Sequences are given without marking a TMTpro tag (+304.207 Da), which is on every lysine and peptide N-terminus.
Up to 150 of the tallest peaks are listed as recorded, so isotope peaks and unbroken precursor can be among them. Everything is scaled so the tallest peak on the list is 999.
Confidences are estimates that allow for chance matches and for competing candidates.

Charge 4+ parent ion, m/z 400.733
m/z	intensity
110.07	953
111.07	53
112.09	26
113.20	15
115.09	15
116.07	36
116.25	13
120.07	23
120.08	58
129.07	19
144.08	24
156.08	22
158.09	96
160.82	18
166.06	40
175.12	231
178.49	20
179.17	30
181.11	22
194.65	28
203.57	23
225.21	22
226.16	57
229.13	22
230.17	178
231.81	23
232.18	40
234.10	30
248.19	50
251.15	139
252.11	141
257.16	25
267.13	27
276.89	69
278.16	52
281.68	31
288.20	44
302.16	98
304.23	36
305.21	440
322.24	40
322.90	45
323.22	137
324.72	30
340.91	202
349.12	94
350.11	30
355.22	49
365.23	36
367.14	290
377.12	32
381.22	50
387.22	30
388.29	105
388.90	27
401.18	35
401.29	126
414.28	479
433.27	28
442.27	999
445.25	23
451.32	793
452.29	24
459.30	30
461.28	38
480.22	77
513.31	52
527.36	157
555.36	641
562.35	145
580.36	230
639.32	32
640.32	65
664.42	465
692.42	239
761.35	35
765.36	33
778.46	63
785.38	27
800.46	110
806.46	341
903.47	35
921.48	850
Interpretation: HLHNDVEK
Match probability: 99%
PTMs: only the fixed ones | Chemical formula: C58[13C]14H116N16[15N]4O20 | Monoisotopic mass: 1598.9026 Da | Bonds covered: 7 of 7 | Protein: Protein polybromo-1 (Pbrm1, Q8BSQ9) | Protein positions: 897-904 | Residues whose order the peaks leave open: none
Ion assignments:
| m/z | ion |
|---|---|
| 451.32 | y1 |
| 226.16 | y1++ |
| 580.36 | y2 |
| 442.27 | b1 |
| 555.36 | b2 |
| 692.42 | b3 |
| 806.46 | b4 |
| 921.48 | b5 |
| 562.35 | y2-H2O |
| 281.68 | y2-H2O++ |
| 903.47 | b5-H2O |
| 414.28 | a1 |
| 527.36 | a2 |
| 664.42 | a3 |
| 778.46 | a4 |
| 800.46 | precursor++ |
| 251.15 | internal-LH |
| 252.11 | internal-HN |
| 367.14 | internal-HND |
| 480.22 | internal-LHND |
| 110.07 | Imm-H |
| 305.21 | whole tag |
| 111.07 | Imm-H 13C |

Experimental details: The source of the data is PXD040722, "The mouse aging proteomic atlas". The specimen is from Mus musculus. The sample was digested using trypsin. Data were collected on Orbitrap Fusion Lumos.